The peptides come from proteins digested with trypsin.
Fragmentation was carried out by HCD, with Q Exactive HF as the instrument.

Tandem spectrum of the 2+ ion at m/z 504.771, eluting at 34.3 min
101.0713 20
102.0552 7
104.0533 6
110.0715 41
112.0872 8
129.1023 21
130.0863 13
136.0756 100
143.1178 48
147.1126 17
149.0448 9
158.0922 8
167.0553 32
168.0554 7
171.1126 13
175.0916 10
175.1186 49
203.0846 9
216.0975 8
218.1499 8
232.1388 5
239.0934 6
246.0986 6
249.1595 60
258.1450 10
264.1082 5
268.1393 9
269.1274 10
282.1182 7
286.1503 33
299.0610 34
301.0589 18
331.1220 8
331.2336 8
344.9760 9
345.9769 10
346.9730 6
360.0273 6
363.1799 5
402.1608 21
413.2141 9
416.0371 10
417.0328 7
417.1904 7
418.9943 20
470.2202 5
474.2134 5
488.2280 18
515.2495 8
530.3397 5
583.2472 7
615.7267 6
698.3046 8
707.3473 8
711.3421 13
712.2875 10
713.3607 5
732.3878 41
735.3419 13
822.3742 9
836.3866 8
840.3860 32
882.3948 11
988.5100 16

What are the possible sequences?
YISDQALAK (prob. 99%)

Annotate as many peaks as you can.
101.0713 → Imm-Q
129.1023 → y1-H2O
130.0863 → y1-NH3
136.0756 → Imm-Y
147.1126 → y1
218.1499 → y2
249.1595 → a2
331.1220 → internal SDQ
331.2336 → y3
402.1608 → internal SDQA
732.3878 → y7

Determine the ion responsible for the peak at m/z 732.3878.
Assignment for m/z 732.3878: y7, i.e. the last 7 residues (SDQALAK), charge 1+.